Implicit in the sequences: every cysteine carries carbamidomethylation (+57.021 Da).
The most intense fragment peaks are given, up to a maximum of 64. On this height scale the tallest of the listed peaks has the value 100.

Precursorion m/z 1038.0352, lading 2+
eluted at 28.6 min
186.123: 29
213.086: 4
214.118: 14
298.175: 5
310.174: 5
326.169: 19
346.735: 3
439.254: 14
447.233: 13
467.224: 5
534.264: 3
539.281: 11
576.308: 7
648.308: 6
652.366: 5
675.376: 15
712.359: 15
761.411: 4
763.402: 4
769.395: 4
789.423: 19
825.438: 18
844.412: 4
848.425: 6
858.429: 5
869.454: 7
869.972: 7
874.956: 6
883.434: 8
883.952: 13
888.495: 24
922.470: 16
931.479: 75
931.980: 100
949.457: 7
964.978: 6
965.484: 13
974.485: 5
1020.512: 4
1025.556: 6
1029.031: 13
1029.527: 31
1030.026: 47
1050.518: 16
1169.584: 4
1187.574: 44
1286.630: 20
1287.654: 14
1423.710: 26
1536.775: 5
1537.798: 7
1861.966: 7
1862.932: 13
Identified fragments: 310.17 = y2 +YK, 447.23 = y3 +H, 534.26 = y4 +S, 648.31 = y5 +N, 848.43 = y7 +SI, 949.46 = y8 +T, 1050.52 = y9 +T, 1187.57 = y10 +H, 1286.63 = y11 +V, 1423.71 = y12 +H, 712.36 = y12^2, 1536.78 = y13 +L, 825.44 = y14^2 +I, 1861.97 = y16 +PD, 931.48 = y16^2, 214.12 = b2 +NV, 539.28 = b5 +PDI, 652.37 = b6 +L, 789.42 = b7 +H, 888.50 = b8 +V, 1025.56 = b9 +H, 964.98 = b17^2, 1169.58 = y10-H2O, 922.47 = y16-H2O^2, 186.12 = a2, 1029.03 = parent-H2O^2, 1029.53 = parent-NH3^2, 213.09 = PD internal, 326.17 = PDI internal, 439.25 = PDIL internal, 576.31 = PDILH internal, 675.38 = PDILHV internal, 931.98 = y16^2 13C, 965.48 = b17^2 13C, 1030.03 = parent-NH3^2 13C
Sequences that fit:
- NVPDILHVHTTSINSHYK | 0.99
Modified residues: none; Mass error: -1.8 ppm; Source protein: alpha-glucosidase (NEZAVI_LOCUS11507, A0A9P0MRX4); Location: 519-536; Taxon: Nezara viridula

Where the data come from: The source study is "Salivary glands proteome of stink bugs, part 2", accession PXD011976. The origin of the sample is Nezara viridula. Recorded for this sample: material: salivary glands; sex and stage: mature female; extract: soluble protein extract, trypsin digest. The protein sample was treated with trypsin for digestion. MS used: Q Exactive Plus.